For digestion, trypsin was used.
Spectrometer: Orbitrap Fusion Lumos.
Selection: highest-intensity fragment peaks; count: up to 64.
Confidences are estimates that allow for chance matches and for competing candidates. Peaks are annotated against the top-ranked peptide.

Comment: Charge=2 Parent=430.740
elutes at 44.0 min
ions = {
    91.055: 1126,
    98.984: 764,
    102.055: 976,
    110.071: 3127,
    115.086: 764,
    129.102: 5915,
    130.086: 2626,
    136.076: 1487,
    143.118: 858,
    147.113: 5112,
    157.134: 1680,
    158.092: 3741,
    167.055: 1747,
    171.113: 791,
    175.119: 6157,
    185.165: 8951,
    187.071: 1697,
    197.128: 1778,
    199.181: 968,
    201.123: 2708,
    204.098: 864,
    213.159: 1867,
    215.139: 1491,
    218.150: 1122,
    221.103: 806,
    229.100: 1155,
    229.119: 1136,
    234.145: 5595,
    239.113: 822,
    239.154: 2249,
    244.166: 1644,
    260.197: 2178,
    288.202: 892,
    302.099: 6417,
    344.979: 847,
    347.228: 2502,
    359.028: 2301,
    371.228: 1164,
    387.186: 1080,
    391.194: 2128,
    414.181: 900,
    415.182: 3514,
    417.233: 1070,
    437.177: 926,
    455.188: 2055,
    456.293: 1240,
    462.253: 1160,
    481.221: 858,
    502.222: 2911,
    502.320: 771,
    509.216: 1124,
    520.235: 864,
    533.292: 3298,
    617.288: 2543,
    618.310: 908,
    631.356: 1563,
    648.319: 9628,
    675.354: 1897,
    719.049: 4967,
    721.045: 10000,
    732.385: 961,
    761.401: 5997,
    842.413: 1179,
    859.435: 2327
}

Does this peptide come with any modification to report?
None.

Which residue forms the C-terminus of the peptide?
K = lysine.

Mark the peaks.
* 129.102 = y1-18
* 130.086 = y1-17
* 147.113 = y1
* 185.165 = a2
* 213.159 = b2
* 234.145 = y2
* 302.099 = int(DAD)
* 347.228 = y3
* 387.186 = int(ADIS)
* 415.182 = int(LDAD)
* 462.253 = y4
* 533.292 = y5
* 648.319 = y6
* 761.401 = y7

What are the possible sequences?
{"VLDADISK": 0.99}

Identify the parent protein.
Rieske domain-containing protein (g.28193, A0A1B6G241, Cuerna arida), residues 212 to 219; the same sequence is also encoded elsewhere (other genes: 2).

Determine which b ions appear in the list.
b2.

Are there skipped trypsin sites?
Zero missed sites.